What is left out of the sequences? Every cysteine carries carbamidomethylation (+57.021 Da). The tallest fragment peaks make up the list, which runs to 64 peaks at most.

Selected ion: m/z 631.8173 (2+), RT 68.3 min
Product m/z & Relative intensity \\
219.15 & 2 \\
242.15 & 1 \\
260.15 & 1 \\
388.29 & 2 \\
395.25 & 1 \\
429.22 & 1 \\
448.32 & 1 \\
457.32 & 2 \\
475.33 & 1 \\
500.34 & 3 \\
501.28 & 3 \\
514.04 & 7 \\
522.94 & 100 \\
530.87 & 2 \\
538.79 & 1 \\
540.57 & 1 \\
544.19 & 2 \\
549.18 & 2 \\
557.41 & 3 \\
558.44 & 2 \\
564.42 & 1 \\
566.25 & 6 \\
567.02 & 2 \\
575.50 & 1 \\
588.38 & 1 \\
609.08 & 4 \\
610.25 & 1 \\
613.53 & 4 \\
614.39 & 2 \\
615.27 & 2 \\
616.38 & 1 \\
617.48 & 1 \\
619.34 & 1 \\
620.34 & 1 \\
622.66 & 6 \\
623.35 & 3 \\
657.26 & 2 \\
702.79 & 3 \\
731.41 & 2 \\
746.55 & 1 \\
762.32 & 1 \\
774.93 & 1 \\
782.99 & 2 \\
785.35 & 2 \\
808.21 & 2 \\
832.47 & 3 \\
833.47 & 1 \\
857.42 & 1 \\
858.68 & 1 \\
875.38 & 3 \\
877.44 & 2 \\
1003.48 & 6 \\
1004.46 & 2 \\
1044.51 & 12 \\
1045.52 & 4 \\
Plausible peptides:
- FAPDTDDLKQL (99%)
Modified residues: none; Calculated monoisotopic mass: 1261.6190 Da; Matched intensity: 63%; Species: Homo sapiens; Observed mass: 1261.620 Da
Peak labels: 522.94 [y9++] | 1044.51 [y9] | 1003.48 [b9] | 566.25 [b10++] | 1045.52 [y9 isotope] | 875.38 [b8] | 832.47 [y7] | 501.28 [y4] | 219.15 [b2] | 388.29 [y3] | 1004.46 [b9 isotope] | 833.47 [y7 isotope]

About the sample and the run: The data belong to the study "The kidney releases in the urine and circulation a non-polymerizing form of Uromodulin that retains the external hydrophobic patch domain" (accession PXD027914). The origin of the sample is Homo sapiens. Sample details: method: Orbitrap Fusion Lumos, chymotrypsin digest, CID. Protein cleavage by chymotrypsin. Fragmentation was carried out by CID. Fragments were measured at unit resolution, so match them within 0.5 m/z.